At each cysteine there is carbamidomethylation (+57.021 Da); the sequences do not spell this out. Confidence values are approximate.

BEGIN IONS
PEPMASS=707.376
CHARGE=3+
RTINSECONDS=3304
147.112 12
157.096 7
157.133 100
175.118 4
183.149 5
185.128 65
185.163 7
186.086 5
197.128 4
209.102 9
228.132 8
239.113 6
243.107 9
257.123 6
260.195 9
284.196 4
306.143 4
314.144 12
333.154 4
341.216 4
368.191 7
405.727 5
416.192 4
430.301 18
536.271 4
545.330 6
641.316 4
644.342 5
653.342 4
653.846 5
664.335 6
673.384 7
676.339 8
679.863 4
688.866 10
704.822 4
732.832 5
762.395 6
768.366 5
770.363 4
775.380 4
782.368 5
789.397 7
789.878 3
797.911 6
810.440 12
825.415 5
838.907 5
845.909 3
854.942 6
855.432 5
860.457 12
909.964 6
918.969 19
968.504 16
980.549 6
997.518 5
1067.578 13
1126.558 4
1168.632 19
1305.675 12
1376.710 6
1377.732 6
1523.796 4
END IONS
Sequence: AIVGANAFAHTSGIHQDGLLK
How sure: 99%
Formula: C94H150N28O28; Theoretical neutral mass: 2119.1174 Da; Explained intensity: 79%; Bonds covered: 17 of 20; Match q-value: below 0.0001; From protein: 2-isopropylmalate synthase (leuA, A0A0K2G8K3); Species: Nitrospira moscoviensis; Precursor neutral mass: 2119.106 Da
Peak labels: {"147.112": "y1", "260.195": "y2", "430.301": "y4", "545.330": "y5", "673.384": "y6", "810.440": "y7", "405.727": "y7++", "980.549": "y9", "1067.578": "y10", "1168.632": "y11", "1305.675": "y12", "653.342": "y12++", "1376.710": "y13", "688.866": "y13++", "1523.796": "y14", "762.395": "y14++", "797.911": "y15++", "854.942": "y16++", "918.969": "y18++", "968.504": "y19++", "185.128": "b2", "284.196": "b3", "341.216": "b4", "845.909": "b17++", "644.342": "y12-H2O++", "679.863": "y13-H2O++", "789.397": "y15-NH3++", "909.964": "y18-H2O++", "157.133": "a2", "157.096": "internal VG", "186.086": "internal AN", "209.102": "internal AH", "228.132": "internal VGA", "239.113": "internal HT", "243.107": "internal GAN", "257.123": "internal ANA", "314.144": "internal GANA", "333.154": "internal NAF", "653.846": "y12++ M+1"}

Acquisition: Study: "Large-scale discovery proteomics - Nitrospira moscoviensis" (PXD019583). The specimen is from Nitrospira moscoviensis. Sample conditions: run type: fraction series; strain: M-1; genome: NZ_CP011801.1; material: cells; medium: NOB mineral salts medium with nitrite; setting: membrane bioreactor, steady state; extract: soluble protein fraction, high pH reversed-phase fractionated; fraction: high pH fraction 6. Proteolysis: trypsin. Acquisition was done on Q Exactive.